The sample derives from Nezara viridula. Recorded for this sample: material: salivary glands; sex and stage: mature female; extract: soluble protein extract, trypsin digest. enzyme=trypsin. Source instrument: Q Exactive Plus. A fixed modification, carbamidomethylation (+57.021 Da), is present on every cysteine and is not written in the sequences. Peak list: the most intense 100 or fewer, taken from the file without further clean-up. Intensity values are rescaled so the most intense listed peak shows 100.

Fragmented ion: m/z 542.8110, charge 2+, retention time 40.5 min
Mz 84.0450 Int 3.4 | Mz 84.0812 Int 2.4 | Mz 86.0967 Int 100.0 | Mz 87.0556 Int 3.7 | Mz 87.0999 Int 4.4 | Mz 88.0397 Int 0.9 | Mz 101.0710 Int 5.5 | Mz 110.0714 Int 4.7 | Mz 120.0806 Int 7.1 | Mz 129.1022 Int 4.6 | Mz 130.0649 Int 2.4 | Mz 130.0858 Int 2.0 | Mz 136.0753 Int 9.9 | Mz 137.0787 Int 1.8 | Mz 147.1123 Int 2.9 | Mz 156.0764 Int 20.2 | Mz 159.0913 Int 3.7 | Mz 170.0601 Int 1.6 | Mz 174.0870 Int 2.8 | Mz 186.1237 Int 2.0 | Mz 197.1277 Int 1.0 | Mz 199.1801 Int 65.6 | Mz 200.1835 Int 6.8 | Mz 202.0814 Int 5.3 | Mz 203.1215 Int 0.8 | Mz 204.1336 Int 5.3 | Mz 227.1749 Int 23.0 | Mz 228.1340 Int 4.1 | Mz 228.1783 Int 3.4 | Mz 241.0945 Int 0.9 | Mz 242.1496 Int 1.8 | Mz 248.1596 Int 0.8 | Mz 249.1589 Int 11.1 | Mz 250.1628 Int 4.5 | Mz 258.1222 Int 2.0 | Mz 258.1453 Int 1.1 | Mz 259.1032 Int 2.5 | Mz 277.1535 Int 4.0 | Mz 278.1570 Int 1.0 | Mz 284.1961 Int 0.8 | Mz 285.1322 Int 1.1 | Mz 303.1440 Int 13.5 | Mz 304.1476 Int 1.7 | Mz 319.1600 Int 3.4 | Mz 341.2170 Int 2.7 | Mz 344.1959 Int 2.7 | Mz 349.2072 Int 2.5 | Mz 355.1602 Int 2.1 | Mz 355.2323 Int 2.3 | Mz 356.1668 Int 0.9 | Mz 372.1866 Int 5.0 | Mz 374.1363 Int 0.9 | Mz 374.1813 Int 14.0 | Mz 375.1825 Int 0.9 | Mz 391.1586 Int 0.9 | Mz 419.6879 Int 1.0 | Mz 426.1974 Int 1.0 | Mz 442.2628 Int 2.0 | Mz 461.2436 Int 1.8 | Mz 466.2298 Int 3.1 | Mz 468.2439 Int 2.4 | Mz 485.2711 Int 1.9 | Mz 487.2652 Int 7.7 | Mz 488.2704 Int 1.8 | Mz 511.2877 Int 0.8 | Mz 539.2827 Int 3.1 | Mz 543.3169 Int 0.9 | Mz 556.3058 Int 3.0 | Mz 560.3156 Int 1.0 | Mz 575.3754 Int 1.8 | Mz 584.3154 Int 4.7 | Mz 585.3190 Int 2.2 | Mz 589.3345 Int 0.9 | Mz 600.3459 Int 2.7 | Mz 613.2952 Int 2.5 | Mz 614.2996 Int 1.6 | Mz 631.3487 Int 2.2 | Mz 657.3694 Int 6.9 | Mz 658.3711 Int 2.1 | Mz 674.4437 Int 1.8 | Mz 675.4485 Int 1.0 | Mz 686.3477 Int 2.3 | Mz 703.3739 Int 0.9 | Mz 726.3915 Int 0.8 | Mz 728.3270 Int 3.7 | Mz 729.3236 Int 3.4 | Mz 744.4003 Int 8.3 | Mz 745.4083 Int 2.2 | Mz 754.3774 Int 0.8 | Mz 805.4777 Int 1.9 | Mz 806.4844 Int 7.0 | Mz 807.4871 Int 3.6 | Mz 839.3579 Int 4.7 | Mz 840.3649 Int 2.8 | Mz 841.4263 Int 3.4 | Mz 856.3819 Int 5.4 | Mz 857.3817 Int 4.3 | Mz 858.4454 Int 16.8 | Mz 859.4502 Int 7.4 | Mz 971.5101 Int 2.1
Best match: LLNSGLIAFH
Match confidence: 99%
PTMs: none | Elemental formula: C51H81N13O13 | Error: -0.2 ppm | Cleavages seen: 8 of 9 | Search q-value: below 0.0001 | From protein: Stress-induced-phosphoprotein 1 (NEZAVI_LOCUS11885, A0A9P0HJV6) | Protein's organism: Nezara viridula | Precursor neutral mass: 1083.607 Da | Residues the ladder does not order: none
Annotated peaks: 86.10 = Imm-L/I; 199.18 = a2; 227.17 = b2; 156.08 = y1; 858.45 = y8; 374.18 = y3; 303.14 = y2; 744.40 = y7; 487.27 = y4; 859.45 = y8 M+1; 120.08 = Imm-F; 657.37 = y6; 200.18 = a2 M+1; 202.08 = int NS; 372.19 = int LNSG; 110.07 = Imm-H; 87.10 = Imm-L/I M+1; 228.13 = int LN; 87.06 = Imm-N; 841.43 = y8-17; 228.18 = b2 M+1; 174.09 = int NS-28; 600.35 = y5; 341.22 = b3; 259.10 = int NSG; 468.24 = b5-17; 355.23 = int GLIA; 745.41 = y7 M+1; 658.37 = y6 M+1; 485.27 = b5; 488.27 = y4 M+1; 304.15 = y2 M+1; 285.13 = y2-18; 258.15 = int SGL; 375.18 = y3 M+1; 241.09 = int NSG-18; 284.20 = int GLI; 726.39 = y7-18
Another precursor seems to contribute: LYMVLITTK, charge 2, m/z 541.32; its peaks: 147.11 = y1; 248.16 = y2; 277.15 = b2; 349.21 = y3; 575.38 = y5; 674.44 = y6; 805.48 = y7